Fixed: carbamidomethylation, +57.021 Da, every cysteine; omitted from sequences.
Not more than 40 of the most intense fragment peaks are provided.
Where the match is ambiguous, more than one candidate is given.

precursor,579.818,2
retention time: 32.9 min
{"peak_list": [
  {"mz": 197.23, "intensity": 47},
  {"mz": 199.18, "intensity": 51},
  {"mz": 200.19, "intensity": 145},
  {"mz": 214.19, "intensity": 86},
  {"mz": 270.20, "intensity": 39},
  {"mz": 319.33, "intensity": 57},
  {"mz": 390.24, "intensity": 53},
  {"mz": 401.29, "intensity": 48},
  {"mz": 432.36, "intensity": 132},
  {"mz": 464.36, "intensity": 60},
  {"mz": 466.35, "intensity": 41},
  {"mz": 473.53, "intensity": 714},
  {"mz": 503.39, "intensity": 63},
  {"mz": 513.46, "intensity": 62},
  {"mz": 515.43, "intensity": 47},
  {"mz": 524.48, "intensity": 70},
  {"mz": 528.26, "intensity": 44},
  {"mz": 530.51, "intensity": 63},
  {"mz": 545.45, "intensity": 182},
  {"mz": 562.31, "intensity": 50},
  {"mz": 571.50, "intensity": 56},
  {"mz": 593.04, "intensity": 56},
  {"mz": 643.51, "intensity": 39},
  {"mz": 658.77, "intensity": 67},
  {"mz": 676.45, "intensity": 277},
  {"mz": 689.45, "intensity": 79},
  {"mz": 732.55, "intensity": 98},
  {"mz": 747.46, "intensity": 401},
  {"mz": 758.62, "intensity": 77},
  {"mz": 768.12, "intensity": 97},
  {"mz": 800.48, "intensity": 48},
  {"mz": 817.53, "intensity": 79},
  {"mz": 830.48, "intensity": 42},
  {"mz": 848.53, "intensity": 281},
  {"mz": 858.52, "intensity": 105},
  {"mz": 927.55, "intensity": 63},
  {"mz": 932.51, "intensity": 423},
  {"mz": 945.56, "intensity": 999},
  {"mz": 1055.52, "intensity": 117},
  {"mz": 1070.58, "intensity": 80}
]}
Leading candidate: VNPTAMILSGR [confident, 99%]
Modifications: none | Monoisotopic mass: 1157.6227 Da | Backbone bonds with an ion: 8 of 10 | Measured neutral mass: 1157.621 Da
Matched peaks:
197.23 b2-17
214.19 b2
319.33 y3
432.36 y4
466.35 b5-17
473.53 y9^2
530.51 y10^2
545.45 y5
676.45 y6
747.46 y7
830.48 y8-18
848.53 y8
945.56 y9

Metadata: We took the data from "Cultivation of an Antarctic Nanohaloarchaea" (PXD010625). Recorded for this sample: run type: fraction series; organism: Candidatus Nanohaloarchaeum antarcticus with Halorubrum lacusprofundi (enrichment co-culture); material: cells (whole cell protein extract); extract: SDS-PAGE gel slice, in-gel trypsin digest; fraction: gel slice 52-95 kDa. Cleavage enzyme: trypsin. Source instrument: Orbitrap Fusion Lumos. The fragment scans are low resolution (about ±0.5 m/z).